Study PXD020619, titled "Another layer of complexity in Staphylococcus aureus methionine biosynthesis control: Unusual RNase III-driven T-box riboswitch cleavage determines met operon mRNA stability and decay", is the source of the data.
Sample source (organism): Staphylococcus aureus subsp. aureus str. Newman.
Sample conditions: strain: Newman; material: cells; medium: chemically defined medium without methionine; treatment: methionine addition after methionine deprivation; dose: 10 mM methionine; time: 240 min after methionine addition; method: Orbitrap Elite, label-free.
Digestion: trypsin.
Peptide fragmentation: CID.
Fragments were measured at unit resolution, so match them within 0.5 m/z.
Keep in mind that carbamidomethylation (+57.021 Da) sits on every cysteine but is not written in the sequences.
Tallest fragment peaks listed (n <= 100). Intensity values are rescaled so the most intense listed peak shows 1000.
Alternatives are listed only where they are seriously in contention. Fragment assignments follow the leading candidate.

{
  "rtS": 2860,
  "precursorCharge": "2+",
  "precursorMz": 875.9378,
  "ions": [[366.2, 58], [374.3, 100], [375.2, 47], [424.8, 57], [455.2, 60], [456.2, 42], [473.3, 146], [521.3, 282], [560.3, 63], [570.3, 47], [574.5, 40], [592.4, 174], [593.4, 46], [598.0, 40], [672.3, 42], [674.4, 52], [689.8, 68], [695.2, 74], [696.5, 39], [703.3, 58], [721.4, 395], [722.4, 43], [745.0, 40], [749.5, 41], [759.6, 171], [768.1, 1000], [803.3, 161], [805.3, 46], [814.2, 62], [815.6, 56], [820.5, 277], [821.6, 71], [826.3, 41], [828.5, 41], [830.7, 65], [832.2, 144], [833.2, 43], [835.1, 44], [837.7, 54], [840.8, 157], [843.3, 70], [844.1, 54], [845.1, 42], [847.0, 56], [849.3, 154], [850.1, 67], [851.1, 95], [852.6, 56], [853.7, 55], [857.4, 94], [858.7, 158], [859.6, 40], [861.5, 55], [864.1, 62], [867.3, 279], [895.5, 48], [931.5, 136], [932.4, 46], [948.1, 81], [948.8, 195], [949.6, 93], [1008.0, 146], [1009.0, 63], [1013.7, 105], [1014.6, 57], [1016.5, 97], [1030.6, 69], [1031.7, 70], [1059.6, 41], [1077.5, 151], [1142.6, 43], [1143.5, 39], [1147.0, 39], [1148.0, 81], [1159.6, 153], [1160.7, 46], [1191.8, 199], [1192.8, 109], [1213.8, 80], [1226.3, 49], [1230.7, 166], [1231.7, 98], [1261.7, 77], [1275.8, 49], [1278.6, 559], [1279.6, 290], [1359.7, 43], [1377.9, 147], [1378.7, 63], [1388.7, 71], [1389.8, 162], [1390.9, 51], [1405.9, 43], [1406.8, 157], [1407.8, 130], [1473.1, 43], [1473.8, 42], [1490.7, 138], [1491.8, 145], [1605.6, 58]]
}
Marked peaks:
374.3  y3
521.3  y4
592.4  y5
721.4  y6
820.5  y7
948.8  y8
1077.5  y9
1191.8  y10
1278.6  y11
1406.8  y12
768.1  y13++
473.3  b4
560.3  b5
674.4  b6
803.3  b7
931.5  b8
1030.6  b9
1159.6  b10
1230.7  b11
1377.9  b12
1490.7  b13
574.5  y5-H2O
703.3  y6-H2O
1059.6  y9-H2O
1261.7  y11-NH3
1388.7  y12-H2O
455.2  b4-H2O
1142.6  b10-NH3
1359.7  b12-H2O
1473.8  b13-NH3
867.3  precursor-H2O++
593.4  y5 isotope
722.4  y6 isotope
821.6  y7 isotope
932.4  b8 isotope
949.6  y8 isotope
1143.5  b10-NH3 isotope
1160.7  b10 isotope
1192.8  y10 isotope
1231.7  b11 isotope
1279.6  y11 isotope
1378.7  b12 isotope
1407.8  y12 isotope
1491.8  b13 isotope
Sequence: SEKQSNEQVEAFLNK (0.99)
Modified residues: none
Molecular formula: C74H119N21O28
Monoisotopic mass: 1749.8533 Da
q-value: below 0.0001
Source protein: Uncharacterized protein (NWMN_2348, A0A0H3KAA6)
Protein positions: 2-16
Neutral mass: 1749.861 Da